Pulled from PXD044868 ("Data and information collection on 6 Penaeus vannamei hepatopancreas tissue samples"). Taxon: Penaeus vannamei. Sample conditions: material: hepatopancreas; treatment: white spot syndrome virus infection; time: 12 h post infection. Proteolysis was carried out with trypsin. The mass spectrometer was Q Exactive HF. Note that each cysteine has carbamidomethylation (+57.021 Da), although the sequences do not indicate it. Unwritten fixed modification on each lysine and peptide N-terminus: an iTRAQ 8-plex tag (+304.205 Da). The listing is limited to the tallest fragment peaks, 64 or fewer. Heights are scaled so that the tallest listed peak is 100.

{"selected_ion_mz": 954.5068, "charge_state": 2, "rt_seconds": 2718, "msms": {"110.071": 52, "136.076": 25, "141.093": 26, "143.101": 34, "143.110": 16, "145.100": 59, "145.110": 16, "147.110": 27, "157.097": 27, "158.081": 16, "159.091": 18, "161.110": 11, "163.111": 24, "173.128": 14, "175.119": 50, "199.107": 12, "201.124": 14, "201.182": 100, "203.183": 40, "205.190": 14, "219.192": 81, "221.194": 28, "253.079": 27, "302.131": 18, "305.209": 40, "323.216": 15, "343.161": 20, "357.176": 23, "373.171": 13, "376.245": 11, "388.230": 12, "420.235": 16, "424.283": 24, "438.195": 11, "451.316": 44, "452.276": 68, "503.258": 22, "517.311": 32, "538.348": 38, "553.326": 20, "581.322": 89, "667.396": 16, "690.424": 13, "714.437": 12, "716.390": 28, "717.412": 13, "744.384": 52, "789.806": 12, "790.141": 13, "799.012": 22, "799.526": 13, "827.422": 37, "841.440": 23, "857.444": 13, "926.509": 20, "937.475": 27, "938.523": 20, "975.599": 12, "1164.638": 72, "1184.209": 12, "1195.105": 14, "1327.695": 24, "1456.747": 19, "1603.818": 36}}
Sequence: FEYPIPPNELTQR, near certain, 99%
Molecular formula: C81[13C]7H134N21[15N]O25; Theoretical neutral mass: 1907.0096 Da; Error: -5.5 ppm; Matched intensity: 34%; Cleavages seen: 7 of 12; Protein: Putative extended synaptotagmin-2-like (C7M84_014104, A0A3R7PDZ9); Residues: 107-119; Taxon: Penaeus vannamei; Measured neutral mass: 1906.999 Da; Order not shown by the fragments: I5-P6, P7-E9, L10-Q12
Fragment matches: 136.076 is Imm-Y, 175.119 is y(1), 357.176 is internal NEL, 424.283 is a(1), 438.195 is internal PPNE, 452.276 is b(1), 517.311 is y(4), 553.326 is a(2), 581.322 is b(2), 716.390 is a(3), 744.384 is b(3), 841.440 is b(4), 857.444 is y(7), 937.475 is y(8)-NH3, 1164.638 is y(10), 1327.695 is y(11), 1456.747 is y(12)